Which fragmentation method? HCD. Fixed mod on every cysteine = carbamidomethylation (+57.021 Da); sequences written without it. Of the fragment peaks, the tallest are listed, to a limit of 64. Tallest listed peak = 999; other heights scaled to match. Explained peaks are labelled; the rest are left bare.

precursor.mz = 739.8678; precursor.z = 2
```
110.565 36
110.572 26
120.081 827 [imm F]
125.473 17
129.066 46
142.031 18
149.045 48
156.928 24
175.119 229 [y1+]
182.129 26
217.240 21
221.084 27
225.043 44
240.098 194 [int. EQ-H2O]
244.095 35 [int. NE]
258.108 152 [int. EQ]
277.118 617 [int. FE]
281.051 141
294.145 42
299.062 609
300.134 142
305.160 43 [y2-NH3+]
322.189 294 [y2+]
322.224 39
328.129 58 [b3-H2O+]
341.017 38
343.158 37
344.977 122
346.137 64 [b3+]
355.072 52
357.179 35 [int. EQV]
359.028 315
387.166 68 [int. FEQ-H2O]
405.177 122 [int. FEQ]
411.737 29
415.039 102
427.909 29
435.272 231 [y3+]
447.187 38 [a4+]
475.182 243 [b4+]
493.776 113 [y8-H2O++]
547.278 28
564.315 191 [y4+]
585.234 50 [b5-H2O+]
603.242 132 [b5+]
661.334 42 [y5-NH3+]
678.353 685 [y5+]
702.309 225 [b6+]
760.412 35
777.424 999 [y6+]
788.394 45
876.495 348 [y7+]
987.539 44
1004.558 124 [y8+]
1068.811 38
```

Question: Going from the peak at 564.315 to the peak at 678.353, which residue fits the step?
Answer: The separation is 114.038, consistent with asparagine (N) at residue mass 114.043.

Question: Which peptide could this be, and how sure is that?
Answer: (-17.03)-QSFEQVVNELFR
Match probability: 0.99
Other possibilities: n/a